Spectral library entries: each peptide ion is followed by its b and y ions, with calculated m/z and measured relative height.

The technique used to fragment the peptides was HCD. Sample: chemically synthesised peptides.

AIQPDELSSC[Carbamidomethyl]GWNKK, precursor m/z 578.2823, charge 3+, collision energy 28
147.113:3.0 y1
185.128:16.0 b2
275.208:1.0 y2
313.187:9.0 b3
389.251:3.0 y3
440.211:2.0 y7 2+
483.727:8.0 y8 2+
540.269:7.0 y9 2+
604.790:7.0 y10 2+
632.352:3.0 y5
662.304:8.0 y11 2+
710.830:100.0 y12 2+
774.859:14.0 y13 2+
792.382:2.0 y6
879.414:6.0 y7
966.446:12.0 y8
1079.530:3.0 y9
1208.573:2.0 y10
1323.600:1.0 y11

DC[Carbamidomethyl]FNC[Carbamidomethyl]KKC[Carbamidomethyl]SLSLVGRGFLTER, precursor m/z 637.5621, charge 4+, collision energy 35
175.119:75.3 y1
276.065:57.7 b2
304.162:3.5 y2
405.209:4.7 y3
423.133:2.4 b3
468.257:8.2 y8 2+
517.791:17.7 y9 2+
518.293:15.3 y4
532.284:1.2 y14 3+
537.176:2.4 b4
574.333:24.7 y10 2+
574.982:9.4 y15 3+
617.680:8.2 y16 3+
617.849:100.0 y11 2+
665.362:10.6 y5
671.024:31.8 y17 3+
674.391:40.0 y12 2+
697.207:2.4 b5
709.038:42.4 y18 3+
717.907:55.3 y13 2+
722.383:11.8 y6
758.061:56.5 y19 3+
797.922:75.3 y14 2+
861.970:40.0 y15 2+
926.017:9.4 y16 2+
1006.032:4.7 y17 2+

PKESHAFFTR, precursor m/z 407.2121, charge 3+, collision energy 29
175.119:23.0 y1
226.155:6.0 b2
290.148:31.0 b5 2+
325.666:21.0 b6 2+
355.198:4.0 b3
389.703:31.0 y6 2+
399.201:3.0 b7 2+
423.235:54.0 y3
433.219:23.0 y7 2+
497.741:19.0 y8 2+
561.788:67.0 y9 2+
570.303:100.0 y4
579.289:6.0 b5
641.341:91.0 y5
650.326:3.0 b6
778.399:14.0 y6
865.432:31.0 y7
994.474:17.0 y8

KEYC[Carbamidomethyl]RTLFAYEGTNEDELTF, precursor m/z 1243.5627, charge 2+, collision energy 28
267.134:15.6 y2
421.208:3.1 b3
509.261:6.2 y4
731.345:9.4 b11 2+
737.340:3.1 b5
810.380:6.2 b13 2+
838.388:9.4 b6
867.401:9.4 b14 2+
931.923:21.9 b15 2+
951.472:28.1 b7
989.436:68.8 b16 2+
1053.957:93.8 b17 2+
1098.540:28.1 b8
1110.499:100.0 b18 2+
1154.485:3.1 y10
1161.023:75.0 b19 2+
1169.577:34.4 b9
1317.548:6.2 y11
1332.641:15.6 b10
1461.683:15.6 b11

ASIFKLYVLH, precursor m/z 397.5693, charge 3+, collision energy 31
156.077:100.0 y1
159.076:13.0 b2
269.161:27.0 y2
368.229:11.0 y3
386.739:14.0 y6 2+
460.274:18.0 y7 2+
516.816:4.0 y8 2+
531.293:19.0 y4
560.332:6.0 y9 2+
644.377:26.0 y5
772.472:12.0 y6
919.540:8.0 y7

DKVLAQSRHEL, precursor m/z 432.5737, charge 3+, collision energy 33
132.102:100.0 y1
244.129:49.0 b2
343.198:24.0 b3
385.201:13.0 y6 2+
420.720:60.0 y7 2+
449.759:6.0 b8 2+
456.282:7.0 b4
477.262:90.0 y8 2+
518.288:32.0 b9 2+
526.796:73.0 y9 2+
554.305:8.0 y4
582.810:18.0 b10 2+
641.337:33.0 y5
769.395:23.0 y6
840.432:56.0 y7
953.516:11.0 y8

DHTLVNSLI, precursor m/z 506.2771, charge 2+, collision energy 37
132.102:46.0 y1
245.186:10.0 y2
253.093:75.0 b2
283.650:1.0 b5 2+
354.141:94.0 b3
384.188:4.0 b7 2+
467.225:100.0 b4
566.293:87.0 b5
680.336:44.0 b6
767.368:27.0 b7

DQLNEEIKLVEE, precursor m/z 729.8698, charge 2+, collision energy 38
148.060:13.0 y1
244.093:100.0 b2
277.103:5.0 y2
357.177:14.0 b3
376.171:2.0 y3
471.220:2.0 b4
489.255:1.0 y4
600.262:5.0 b5
617.350:12.0 y5
729.305:5.0 b6
730.435:3.0 y6
842.389:2.0 b7
859.477:2.0 y7
1083.568:5.0 b9

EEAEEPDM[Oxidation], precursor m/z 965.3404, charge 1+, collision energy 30
166.053:11.0 y1
259.092:6.0 b2
281.080:22.0 y2
330.130:8.0 b3
378.133:100.0 y3
459.172:3.0 b4
507.176:4.0 y4
588.215:2.0 b5